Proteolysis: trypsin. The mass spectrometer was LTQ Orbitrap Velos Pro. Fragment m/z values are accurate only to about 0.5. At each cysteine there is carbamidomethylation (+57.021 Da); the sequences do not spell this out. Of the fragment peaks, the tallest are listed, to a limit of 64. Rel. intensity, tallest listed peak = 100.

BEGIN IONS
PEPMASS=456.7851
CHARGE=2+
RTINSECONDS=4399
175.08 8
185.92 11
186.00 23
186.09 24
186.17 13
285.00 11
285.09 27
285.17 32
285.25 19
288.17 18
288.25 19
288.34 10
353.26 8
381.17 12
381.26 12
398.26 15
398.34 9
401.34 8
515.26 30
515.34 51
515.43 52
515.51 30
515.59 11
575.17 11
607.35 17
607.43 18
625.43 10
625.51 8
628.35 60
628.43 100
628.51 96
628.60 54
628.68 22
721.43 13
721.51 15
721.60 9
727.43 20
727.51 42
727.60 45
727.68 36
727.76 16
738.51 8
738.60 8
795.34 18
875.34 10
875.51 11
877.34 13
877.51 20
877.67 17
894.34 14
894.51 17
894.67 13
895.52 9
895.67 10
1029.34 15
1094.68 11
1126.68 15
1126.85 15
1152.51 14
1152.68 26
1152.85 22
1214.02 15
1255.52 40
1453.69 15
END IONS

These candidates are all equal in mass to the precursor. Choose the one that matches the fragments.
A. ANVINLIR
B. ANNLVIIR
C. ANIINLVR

It is A, ANVINLIR. The b and y ion matches total 11 for A, 7 for B and 4 for C.

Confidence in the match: 0.99
Peaks accounted for: 175.08 -> y1, 186.09 -> b2, 285.17 -> b3, 288.25 -> y2, 381.26 -> b4-NH3, 398.26 -> b4, 401.34 -> y3, 515.43 -> y4, 607.43 -> b6-H2O, 625.43 -> b6, 628.43 -> y5, 721.51 -> b7-NH3, 727.60 -> y6, 738.51 -> b7